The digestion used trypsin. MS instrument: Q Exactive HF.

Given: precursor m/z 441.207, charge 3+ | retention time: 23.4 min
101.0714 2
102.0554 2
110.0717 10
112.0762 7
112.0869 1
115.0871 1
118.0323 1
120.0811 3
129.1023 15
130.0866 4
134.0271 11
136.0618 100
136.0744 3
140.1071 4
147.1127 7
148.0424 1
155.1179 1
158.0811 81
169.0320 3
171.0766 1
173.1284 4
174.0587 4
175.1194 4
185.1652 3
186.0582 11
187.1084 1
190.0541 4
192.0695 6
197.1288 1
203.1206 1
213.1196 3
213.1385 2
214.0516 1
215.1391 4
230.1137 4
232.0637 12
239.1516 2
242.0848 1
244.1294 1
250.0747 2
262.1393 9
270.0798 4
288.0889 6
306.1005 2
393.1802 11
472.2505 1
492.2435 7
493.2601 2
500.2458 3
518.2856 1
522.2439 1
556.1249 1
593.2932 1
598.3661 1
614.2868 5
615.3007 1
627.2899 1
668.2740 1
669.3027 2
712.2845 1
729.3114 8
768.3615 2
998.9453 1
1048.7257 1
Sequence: VRDENDTVMDK (prob. 0.99)
Modifications: none; Monoisotopic mass: 1320.5980 Da; Intensity explained: 21%; Bond coverage: 7 of 10; Precursor neutral mass: 1320.599 Da; Order not fixed by the main ion series: V1-E4
Peak annotations:
102.0554,imm(E)
112.0869,imm(R-NH3)
120.0811,b2-NH3++
129.1023,y1-H2O+
130.0866,y1-NH3+
147.1127,y1+
239.1516,b2-NH3+
244.1294,y2-H2O+
262.1393,y2+
393.1802,y3+
472.2505,a4+
492.2435,y4+
500.2458,b4+
593.2932,y5+
614.2868,b5+
712.2845,b6-NH3+
729.3114,b6+